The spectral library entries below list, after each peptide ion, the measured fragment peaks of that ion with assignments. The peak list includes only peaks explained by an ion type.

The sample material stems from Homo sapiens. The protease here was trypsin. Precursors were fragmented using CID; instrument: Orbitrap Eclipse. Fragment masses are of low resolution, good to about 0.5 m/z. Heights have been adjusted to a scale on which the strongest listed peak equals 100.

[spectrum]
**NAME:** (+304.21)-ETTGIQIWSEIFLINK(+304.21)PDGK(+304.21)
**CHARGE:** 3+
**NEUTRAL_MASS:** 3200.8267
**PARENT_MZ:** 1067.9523
n,m/e,rel. int.,Ion
1,508.36,14,y2
2,720.44,41,y4
3,721.51,11,y4 M+1
4,806.57,12,b5
5,934.58,15,b6
6,935.51,9,b6 M+1
7,941.54,8,y11²⁺
8,968.55,11,b14²⁺
9,985.21,10,y12²⁺
10,1047.50,28,b7
11,1152.61,8,y5
12,1233.63,18,b8
13,1241.82,100,b16²⁺
14,1266.70,22,y6
15,1347.92,29,b18²⁺
16,1379.86,12,y7
17,1639.97,8,y9
Probability: 99%

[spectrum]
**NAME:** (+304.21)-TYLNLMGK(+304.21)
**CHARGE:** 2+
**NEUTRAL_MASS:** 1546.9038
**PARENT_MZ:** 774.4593
n,m/e,rel. int.,Ion
1,451.32,49,y1
2,508.34,71,y2
3,569.40,26,b2
4,639.39,74,y3
5,682.47,73,b3
6,752.47,66,y4
7,765.78,74,precursor-H2O²⁺
8,796.52,42,b4
9,866.54,75,y5
10,909.57,78,b5
11,979.55,100,y6
12,1040.64,60,b6
13,1097.64,30,b7
14,1142.76,54,y7
Probability: 99%

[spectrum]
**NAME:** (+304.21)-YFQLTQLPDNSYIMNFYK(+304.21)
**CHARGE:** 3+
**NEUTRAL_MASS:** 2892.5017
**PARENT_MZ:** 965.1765
n,m/e,rel. int.,Ion
1,451.29,15,y1
2,599.98,15,b7²⁺
3,614.36,41,y2
4,761.45,10,y3
5,762.52,5,y3 M+1
6,791.11,19,y10-H2O²⁺
7,806.67,10,b11²⁺
8,848.63,35,y11²⁺
9,856.51,9,b4
10,875.50,17,y4
11,876.46,6,y4 M+1
12,879.02,11,b12-H2O²⁺
13,904.84,7,y12²⁺
14,935.60,9,b13-H2O²⁺
15,939.52,5,b5-H2O
16,944.69,12,b13²⁺
17,1006.49,16,y5
18,1007.55,8,y5 M+1
19,1085.59,15,b6
20,1086.67,9,b6 M+1
21,1119.58,9,y6
22,1120.64,7,y6 M+1
23,1140.77,100,b16²⁺
24,1198.69,47,b7
25,1199.65,25,b7 M+1
26,1222.30,10,b17²⁺
27,1695.74,8,y11
28,1696.80,7,y11 M+1
Probability: 99%

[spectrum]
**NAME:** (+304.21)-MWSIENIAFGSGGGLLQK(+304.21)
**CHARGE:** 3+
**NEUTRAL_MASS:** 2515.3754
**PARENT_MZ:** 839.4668
n,m/e,rel. int.,Ion
1,451.36,53,y1
2,452.32,9,y1 M+1
3,560.74,6,y9²⁺
4,562.39,18,y2-NH3
5,579.34,93,y2
6,580.40,22,y2 M+1
7,589.99,23,b7²⁺
8,625.51,40,b8²⁺ or y10-H2O²⁺
9,634.51,9,y10²⁺
10,670.24,12,y11²⁺
11,692.49,67,y3
12,693.48,19,y3 M+1
13,699.07,25,b9²⁺
14,727.58,21,b10²⁺
15,771.06,16,b11²⁺
16,790.64,15,b12-H2O²⁺
17,805.63,11,y4
18,822.35,12,b4
19,823.36,6,b4 M+1
20,827.86,20,b13²⁺
21,856.63,57,b14²⁺
22,862.61,10,y5
23,863.54,6,y5 M+1
24,913.25,100,b15²⁺
25,919.63,13,y6
26,920.62,6,y6 M+1
27,951.60,7,b5
28,969.74,87,b16²⁺
29,976.69,13,y7
30,1024.79,12,b17-H2O²⁺
31,1033.68,19,b17²⁺
32,1065.54,7,b6
33,1120.70,9,y9
34,1178.67,39,b7
35,1179.65,22,b7 M+1
36,1249.68,30,b8
37,1250.70,16,b8 M+1
38,1396.77,30,b9
39,1397.76,19,b9 M+1
Probability: 99%

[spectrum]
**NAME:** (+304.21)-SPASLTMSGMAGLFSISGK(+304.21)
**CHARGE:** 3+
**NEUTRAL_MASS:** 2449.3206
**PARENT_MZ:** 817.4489
n,m/e,rel. int.,Ion
1,392.24,5,b1
2,451.31,14,y1
3,452.27,3,y1 M+1
4,490.34,3,y2-H2O
5,508.35,71,y2
6,509.36,12,y2 M+1
7,568.98,4,b9²⁺
8,577.41,5,y3-H2O
9,595.39,65,y3
10,596.41,12,y3 M+1
11,634.50,6,b10²⁺
12,669.87,9,b11²⁺
13,698.53,37,b12²⁺
14,708.53,14,y4
15,709.53,3,y4 M+1
16,755.07,61,b13²⁺
17,760.51,9,b5
18,777.59,3,y5-H2O
19,795.53,18,y5
20,796.58,5,y5 M+1
21,828.62,49,b14²⁺
22,863.14,22,b15-H2O²⁺
23,872.22,26,b15²⁺
24,919.74,98,b16-H2O²⁺
25,928.48,4,b16²⁺
26,942.61,12,y6
27,943.65,5,y6 M+1
28,963.25,14,b17-H2O²⁺
29,972.22,100,b17²⁺
30,992.63,8,b7
31,1000.58,7,b18²⁺
32,1037.63,3,y7-H2O
33,1112.66,4,y8
34,1338.72,5,b11
35,1508.89,3,b13
Probability: 99%